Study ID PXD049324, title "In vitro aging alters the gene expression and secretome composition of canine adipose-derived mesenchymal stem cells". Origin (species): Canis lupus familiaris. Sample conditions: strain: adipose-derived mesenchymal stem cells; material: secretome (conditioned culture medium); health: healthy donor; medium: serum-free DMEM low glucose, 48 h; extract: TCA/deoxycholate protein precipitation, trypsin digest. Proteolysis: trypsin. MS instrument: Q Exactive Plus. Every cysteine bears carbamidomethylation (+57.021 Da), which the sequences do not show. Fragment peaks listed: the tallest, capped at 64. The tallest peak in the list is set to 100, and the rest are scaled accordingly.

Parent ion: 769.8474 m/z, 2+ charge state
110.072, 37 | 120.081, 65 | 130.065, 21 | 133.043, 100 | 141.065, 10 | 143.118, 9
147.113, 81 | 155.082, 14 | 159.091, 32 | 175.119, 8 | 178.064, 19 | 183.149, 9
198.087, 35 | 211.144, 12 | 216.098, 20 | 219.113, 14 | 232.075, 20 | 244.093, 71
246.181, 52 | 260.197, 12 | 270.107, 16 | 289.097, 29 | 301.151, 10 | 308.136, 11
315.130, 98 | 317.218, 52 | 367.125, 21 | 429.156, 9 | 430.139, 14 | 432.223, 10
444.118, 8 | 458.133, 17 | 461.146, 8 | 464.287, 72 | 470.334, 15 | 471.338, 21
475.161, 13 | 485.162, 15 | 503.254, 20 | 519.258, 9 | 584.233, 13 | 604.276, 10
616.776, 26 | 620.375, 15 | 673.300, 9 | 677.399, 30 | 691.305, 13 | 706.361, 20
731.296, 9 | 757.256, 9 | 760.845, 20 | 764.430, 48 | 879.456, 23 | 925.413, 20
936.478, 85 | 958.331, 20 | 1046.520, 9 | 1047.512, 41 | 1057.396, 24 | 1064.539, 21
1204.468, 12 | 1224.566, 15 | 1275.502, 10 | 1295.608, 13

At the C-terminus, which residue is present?
Lysine (K)

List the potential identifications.
#1 QDACQGDSGGVFAVK: 0.99

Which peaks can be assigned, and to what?
- y(1)+, 147.11
- y(2)+, 246.18
- y(3)+, 317.22
- y(4)+, 464.29
- y(6)+, 620.38
- y(7)+, 677.40
- y(8)+, 764.43
- y(9)+, 879.46
- y(10)+, 936.48
- y(11)+, 1064.54
- y(12)+, 1224.57
- y(13)+, 1295.61
- b(2)+, 244.09
- b(3)+, 315.13
- b(4)+, 475.16
- y(11)-H2O+, 1046.52
- y(11)-NH3+, 1047.51
- y(12)-NH3++, 604.28
- b(4)-NH3+, 458.13
- b(7)-H2O+, 757.26
- b(10)-H2O+, 958.33
- b(11)-H2O+, 1057.40
- b(12)-H2O+, 1204.47
- b(13)-H2O+, 1275.50
- a(2)+, 216.10
- parent-H2O++, 760.85
- internal-FA, 219.11
- internal-AC, 232.08
- internal-CQ, 289.10
- internal-SGGV, 301.15
- internal-CQGD, 461.15
- immonium F, 120.08
- immonium C(cam), 133.04

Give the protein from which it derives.
Complement C1r subcomponent (C1R, A0A8I3PJQ7), residues 723 to 737 (shared; other genes: 2).

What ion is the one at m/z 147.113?
The signal at m/z 147.113 corresponds to y(1)+, namely the last residue (K), charge 1+.

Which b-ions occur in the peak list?
b2, b3 and b4.

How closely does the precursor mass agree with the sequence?
Compared with the calculated m/z (769.8488), the error amounts to -1.9 ppm.